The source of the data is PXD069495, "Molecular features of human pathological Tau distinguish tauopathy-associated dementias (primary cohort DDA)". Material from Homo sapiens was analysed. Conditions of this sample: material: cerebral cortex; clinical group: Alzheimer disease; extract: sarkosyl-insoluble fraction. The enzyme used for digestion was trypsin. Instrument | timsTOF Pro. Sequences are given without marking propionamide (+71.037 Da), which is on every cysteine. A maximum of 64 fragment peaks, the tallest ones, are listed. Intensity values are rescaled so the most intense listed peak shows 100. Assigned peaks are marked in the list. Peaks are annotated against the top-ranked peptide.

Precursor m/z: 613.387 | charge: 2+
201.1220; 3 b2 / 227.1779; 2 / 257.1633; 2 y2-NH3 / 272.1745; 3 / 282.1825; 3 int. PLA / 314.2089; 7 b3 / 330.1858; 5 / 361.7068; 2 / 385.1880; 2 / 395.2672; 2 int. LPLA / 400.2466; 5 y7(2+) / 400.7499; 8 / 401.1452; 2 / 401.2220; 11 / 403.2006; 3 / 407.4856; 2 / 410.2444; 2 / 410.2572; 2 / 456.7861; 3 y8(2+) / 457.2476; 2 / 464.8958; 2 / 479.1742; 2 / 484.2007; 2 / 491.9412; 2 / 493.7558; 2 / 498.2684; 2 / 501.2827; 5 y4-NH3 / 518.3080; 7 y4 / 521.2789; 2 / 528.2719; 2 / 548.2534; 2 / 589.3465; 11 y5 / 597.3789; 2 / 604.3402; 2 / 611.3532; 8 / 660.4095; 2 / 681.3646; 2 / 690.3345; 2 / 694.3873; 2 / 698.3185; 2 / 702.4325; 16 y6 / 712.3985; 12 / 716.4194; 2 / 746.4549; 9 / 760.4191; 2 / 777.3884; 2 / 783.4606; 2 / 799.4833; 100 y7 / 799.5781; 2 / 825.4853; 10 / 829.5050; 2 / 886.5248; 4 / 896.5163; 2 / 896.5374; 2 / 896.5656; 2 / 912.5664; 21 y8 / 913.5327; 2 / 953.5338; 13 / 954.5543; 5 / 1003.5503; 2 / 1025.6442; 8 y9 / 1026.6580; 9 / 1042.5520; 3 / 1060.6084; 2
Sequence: TVILPLAPFVR
Confidence: secure
Not ruled out: none
PTMs: none | Calculated mass: 1224.7594 Da | Intensity explained: 53% | Bond coverage: 6 of 10 | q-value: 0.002 | Organism: Homo sapiens | Observed mass: 1224.759 Da | Peptide ends: one end was not made by the enzyme | Residues whose order the peaks leave open: T1-V2, P8-R11